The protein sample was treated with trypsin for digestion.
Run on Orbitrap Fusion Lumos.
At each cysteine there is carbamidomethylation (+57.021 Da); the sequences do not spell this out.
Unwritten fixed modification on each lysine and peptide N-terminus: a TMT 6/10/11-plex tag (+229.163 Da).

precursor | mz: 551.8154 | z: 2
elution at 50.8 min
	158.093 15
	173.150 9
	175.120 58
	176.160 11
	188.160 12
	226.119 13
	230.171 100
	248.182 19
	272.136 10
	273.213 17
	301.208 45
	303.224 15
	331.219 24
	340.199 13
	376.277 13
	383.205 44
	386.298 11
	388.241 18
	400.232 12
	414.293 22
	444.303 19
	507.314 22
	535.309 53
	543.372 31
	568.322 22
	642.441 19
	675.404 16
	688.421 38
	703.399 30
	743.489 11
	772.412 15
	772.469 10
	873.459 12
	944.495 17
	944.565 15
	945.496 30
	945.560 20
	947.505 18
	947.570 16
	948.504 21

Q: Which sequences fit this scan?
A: TGFPAPGAR, very strong

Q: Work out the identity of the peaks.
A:
230.17: cleaved tag
175.12: y1
535.31: b3
383.21: y4-NH3
703.40: b5
331.22: b1
507.31: a3
568.32: y6
388.24: b2
675.40: a5
772.41: y8
158.09: y1-NH3
303.22: a1
226.12: internal APG
400.23: y4
Probable second peptide in the scan: TLVVTANR, charge 2, m/z 551.84; its peaks: b2 444.30, b3 543.37, b4 642.44, b5 743.49, y7 772.47